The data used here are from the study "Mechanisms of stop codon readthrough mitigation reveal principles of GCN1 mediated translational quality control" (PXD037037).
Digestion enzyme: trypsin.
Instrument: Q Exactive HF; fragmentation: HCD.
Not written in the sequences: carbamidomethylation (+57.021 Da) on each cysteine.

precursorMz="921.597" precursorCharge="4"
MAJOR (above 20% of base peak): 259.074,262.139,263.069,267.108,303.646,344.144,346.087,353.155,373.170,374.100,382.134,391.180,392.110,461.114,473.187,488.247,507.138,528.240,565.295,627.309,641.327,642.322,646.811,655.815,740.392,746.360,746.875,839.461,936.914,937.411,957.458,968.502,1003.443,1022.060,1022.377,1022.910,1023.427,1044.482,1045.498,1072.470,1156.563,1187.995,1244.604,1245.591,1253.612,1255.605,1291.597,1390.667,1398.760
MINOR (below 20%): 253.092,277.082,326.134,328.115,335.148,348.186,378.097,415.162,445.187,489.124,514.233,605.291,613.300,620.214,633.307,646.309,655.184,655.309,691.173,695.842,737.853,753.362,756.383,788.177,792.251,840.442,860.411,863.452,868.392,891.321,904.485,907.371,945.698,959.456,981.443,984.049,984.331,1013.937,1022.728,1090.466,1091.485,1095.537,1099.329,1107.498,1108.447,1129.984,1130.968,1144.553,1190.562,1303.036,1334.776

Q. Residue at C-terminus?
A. That is lysine (K).

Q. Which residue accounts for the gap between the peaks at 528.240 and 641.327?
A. Observed difference: 113.087. Matching residue: leucine or isoleucine (L/I). Residue mass: 113.084.

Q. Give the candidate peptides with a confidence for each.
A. DLDEM(+15.99)DDDDDDDDVGDHDDDHPGMEVVLHEDK
Estimated confidence: high

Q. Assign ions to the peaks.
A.
mz,ion
262.139,y2
391.180,y3
528.240,y4
641.327,y5
740.392,y6
839.461,y7
968.502,y8
1156.563,y10
1253.612,y11
627.309,y11++
1390.667,y12
695.842,y12++
753.362,y13++
868.392,y15++
936.914,y16++
1072.470,y19++
1129.984,y20++
1022.060,y27+++
344.144,b3
473.187,b4
620.214,b5
373.170,y3-H2O
1013.937,y18-H2O++
326.134,b3-H2O
346.087,internal DDD
374.100,internal DEM(+15.99)-H2O
378.097,internal M(+15.99)DD
382.134,internal HED
392.110,internal DEM(+15.99)
415.162,internal PGME
461.114,internal DDDD
507.138,internal DEM(+15.99)D
514.233,internal PGMEV
613.300,internal PGMEVV
937.411,y16++ 13C

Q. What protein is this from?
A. 116 kDa U5 small nuclear ribonucleoprotein component (EFTUD2, Q15029, Homo sapiens), residues 32 to 63.

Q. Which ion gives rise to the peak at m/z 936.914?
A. m/z 936.914 is due to y16++, that is, the last 16 residues (HDDDHPGMEVVLHEDK), charge 2+.

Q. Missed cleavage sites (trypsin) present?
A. Missed cleavages: none.